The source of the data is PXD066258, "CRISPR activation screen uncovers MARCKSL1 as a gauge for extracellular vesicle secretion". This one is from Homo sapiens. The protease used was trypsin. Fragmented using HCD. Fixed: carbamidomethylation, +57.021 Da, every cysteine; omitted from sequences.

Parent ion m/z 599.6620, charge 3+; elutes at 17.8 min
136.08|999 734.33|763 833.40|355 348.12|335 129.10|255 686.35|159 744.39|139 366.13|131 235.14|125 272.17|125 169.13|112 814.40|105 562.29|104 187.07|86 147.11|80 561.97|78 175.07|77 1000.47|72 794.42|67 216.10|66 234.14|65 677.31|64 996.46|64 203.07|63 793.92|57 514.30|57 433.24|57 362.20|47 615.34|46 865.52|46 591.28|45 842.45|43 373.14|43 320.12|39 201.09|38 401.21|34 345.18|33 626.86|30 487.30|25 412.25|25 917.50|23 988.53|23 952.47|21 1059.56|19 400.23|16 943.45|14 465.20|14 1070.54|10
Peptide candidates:
1) IPVAGGDKAASSKPEEIK - strong, 90%
Molecular formula: C78H133N21O27
Calculated monoisotopic mass: 1795.9680 Da
Error: -2.1 ppm
Explained intensity: 16%
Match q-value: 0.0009
Protein match: Cyclin-T1 (CCNT1, O60563)
Location: 464-481
Precursor neutral mass: 1795.964 Da
Peaks accounted for:
| m/z | ion |
|---|---|
| 147.11 | y1 |
| 615.34 | y5 |
| 917.50 | y8 |
| 988.53 | y9 |
| 1059.56 | y10 |
| 744.39 | y15^2 |
| 793.92 | y16^2 |
| 842.45 | y17^2 |
| 561.97 | y17^3 |
| 129.10 | y1-18 |
| 794.42 | y16^2 M+1 |